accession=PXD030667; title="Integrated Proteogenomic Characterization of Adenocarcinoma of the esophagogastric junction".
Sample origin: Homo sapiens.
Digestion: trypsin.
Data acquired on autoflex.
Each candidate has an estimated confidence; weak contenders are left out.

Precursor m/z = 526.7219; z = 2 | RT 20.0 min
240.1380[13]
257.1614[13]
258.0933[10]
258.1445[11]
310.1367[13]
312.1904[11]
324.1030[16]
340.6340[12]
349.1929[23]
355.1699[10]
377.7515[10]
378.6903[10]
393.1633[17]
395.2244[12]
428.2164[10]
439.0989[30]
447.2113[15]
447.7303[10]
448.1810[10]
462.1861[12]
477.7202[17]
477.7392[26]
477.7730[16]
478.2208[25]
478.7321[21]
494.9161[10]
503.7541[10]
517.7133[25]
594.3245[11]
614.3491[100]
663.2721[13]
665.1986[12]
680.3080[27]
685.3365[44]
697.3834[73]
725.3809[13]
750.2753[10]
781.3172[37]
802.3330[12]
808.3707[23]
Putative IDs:
- C(+57.02)PT(+79.97)PEIQK: 99%
Mods: carbamidomethylation on C1 and phosphorylation on T3
Chemical formula: C41H70N11O17PS
Monoisotopic mass: 1051.4409 Da
Bond coverage: 3 of 7
Protein match: Ubiquitin carboxyl-terminal hydrolase 8 (USP8, P40818)
Protein positions: 575-582
Observed mass: 1051.429 Da
Ions assigned:
240.1380[13] ?
257.1614[13] y2-H2O
258.0933[10] b2
258.1445[11] y2-NH3
310.1367[13] ?
312.1904[11] ?
324.1030[16] ?
340.6340[12] ?
349.1929[23] y6-H3PO4++
355.1699[10] ?
377.7515[10] ?
378.6903[10] ?
393.1633[17] ?
395.2244[12] ?
428.2164[10] ?
439.0989[30] b3
447.2113[15] ?
447.7303[10] ?
448.1810[10] ?
462.1861[12] ?
477.7202[17] ?
477.7392[26] precursor-H3PO4++
477.7730[16] ?
478.2208[25] ?
478.7321[21] ?
494.9161[10] ?
503.7541[10] ?
517.7133[25] precursor-H2O++
594.3245[11] ?
614.3491[100] y5
663.2721[13] ?
665.1986[12] b5
680.3080[27] b6-H3PO4
685.3365[44] ?
697.3834[73] y6-H3PO4
725.3809[13] ?
750.2753[10] ?
781.3172[37] ?
802.3330[12] ?
808.3707[23] b7-H3PO4